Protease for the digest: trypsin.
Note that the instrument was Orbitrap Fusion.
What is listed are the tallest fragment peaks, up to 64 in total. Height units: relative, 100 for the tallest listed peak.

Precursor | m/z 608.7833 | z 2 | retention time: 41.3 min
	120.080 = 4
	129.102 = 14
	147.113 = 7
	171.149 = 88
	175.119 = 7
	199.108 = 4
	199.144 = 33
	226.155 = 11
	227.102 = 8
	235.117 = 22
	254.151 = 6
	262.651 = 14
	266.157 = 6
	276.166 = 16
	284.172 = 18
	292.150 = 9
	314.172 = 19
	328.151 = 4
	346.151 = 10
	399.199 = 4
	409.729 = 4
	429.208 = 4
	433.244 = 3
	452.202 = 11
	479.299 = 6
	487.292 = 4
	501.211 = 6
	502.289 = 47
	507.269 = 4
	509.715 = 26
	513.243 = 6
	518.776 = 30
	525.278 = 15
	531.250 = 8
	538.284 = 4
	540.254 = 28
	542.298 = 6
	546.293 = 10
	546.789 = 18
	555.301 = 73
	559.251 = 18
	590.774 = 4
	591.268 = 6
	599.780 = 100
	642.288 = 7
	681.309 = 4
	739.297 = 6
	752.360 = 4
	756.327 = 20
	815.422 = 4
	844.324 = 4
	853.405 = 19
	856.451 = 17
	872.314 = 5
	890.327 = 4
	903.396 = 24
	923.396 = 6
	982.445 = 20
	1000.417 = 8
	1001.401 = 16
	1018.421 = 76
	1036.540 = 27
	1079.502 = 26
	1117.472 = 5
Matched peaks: 120.080 (imm(F)); 129.102 (y1-H2O); 147.113 (y1); 171.149 (a2); 199.144 (b2); 284.172 (y2); 314.172 (b3); 399.199 (y3); 452.202 (y7++); 509.715 (y8++); 513.243 (y4); 559.251 (y9++); 599.780 (parent-H2O++); 642.288 (y5); 739.297 (y6-NH3); 756.327 (y6); 903.396 (y7); 1000.417 (y8-H2O); 1001.401 (y8-NH3); 1018.421 (y8)
Likeliest peptide: VVDFNENDHK
Assignment confidence: confident, 99%
PTMs: none | Formula: C52H77N15O19 | Precursor error: +0.0 ppm | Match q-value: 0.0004 | Organism: [Clostridium] asparagiforme
Likely co-fragmented peptide: HPETAFEETR (2+), giving 175.119 (y1); 235.117 (b2); 276.166 (y2); 752.360 (y6); 853.405 (y7); 982.445 (y8); 1079.502 (y9)